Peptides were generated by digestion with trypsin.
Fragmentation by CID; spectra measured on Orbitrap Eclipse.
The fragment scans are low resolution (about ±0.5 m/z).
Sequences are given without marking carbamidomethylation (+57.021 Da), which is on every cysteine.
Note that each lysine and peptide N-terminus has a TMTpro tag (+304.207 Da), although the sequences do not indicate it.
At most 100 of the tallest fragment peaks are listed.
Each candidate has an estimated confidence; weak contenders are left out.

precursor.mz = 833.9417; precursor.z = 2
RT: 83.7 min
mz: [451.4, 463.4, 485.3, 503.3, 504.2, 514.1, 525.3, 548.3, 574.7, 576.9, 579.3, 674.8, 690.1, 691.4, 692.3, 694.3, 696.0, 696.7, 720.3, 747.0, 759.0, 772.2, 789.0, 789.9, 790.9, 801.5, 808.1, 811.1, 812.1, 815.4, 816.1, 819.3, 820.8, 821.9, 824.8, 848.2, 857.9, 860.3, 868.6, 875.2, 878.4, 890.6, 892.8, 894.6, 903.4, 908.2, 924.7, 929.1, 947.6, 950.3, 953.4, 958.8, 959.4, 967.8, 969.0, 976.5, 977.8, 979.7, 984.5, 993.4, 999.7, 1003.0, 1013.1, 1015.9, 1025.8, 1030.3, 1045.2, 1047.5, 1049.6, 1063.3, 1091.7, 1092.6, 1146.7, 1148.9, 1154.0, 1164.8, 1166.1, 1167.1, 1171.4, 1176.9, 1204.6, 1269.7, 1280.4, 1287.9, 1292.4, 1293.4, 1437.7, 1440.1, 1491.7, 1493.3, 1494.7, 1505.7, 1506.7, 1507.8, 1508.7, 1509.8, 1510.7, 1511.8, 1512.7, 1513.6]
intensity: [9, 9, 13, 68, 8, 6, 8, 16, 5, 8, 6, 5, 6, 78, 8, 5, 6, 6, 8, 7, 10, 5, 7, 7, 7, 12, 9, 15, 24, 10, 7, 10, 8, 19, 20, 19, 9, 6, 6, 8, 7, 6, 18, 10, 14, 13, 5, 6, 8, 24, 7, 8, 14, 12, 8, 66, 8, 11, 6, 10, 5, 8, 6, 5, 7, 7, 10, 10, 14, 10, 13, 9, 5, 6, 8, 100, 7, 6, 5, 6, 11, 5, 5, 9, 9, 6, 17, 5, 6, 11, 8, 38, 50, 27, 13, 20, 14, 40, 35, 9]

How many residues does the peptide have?
12 residues in total.

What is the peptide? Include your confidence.
GTLDQMVDQVTR
Assignment confidence: high, 99%

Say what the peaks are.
{"1164.8": "b8", "691.4": "b4", "503.3": "y4", "976.5": "y8", "548.3": "a3", "1049.6": "b7", "1091.7": "y9", "485.3": "y4-18", "801.5": "b5-18", "1204.6": "y10", "819.3": "b5", "463.4": "b2", "1092.6": "y9 M+1", "692.3": "b4 M+1", "504.2": "y4 M+1", "1146.7": "b8-18"}

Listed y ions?
y4, y8, y9 and y10.